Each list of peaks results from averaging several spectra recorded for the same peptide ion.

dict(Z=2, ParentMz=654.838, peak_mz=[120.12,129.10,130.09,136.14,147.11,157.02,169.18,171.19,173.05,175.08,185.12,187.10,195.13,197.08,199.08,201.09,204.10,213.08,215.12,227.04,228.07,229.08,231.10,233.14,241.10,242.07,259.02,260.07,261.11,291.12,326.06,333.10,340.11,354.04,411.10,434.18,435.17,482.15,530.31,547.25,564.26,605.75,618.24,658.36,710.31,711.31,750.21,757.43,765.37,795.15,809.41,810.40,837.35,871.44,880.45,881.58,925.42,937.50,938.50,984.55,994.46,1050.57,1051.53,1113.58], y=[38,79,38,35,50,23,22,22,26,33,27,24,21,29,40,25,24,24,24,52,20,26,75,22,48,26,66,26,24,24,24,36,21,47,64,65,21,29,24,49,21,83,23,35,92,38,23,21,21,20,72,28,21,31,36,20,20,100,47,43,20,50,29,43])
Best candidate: EELGAVYLTGEK
ID confidence: secure, 99%
Other contenders: none
Elemental formula: C58H93N13O21; Explained intensity: 51%; Residues the ladder does not order: G10-E11
Interpreted peaks: 937.50 y9+, 710.31 y6+, 129.10 y1-H2O+, 231.10 a2+, 809.41 y7+, 259.02 b2+, 434.18 y4+, 411.10 b4-H2O+, 1050.57 y10+, 147.11 y1+, 547.25 y5+, 241.10 b2-H2O+, 938.50 y9+ iso1, 354.04 b3-H2O+, 711.31 y6+ iso1, 333.10 y3+, 880.45 y8+, 136.14 imm Y, 482.15 b5-H2O+, 1051.53 y10+ iso1, 810.40 y7+ iso1, 530.31 y5-NH3+, 435.17 y4+ iso1, 881.58 y8+ iso1

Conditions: Sample from Zea mays. Tandem mass spectra were obtained by HCD. Expect fragment mass errors of up to 0.5 m/z.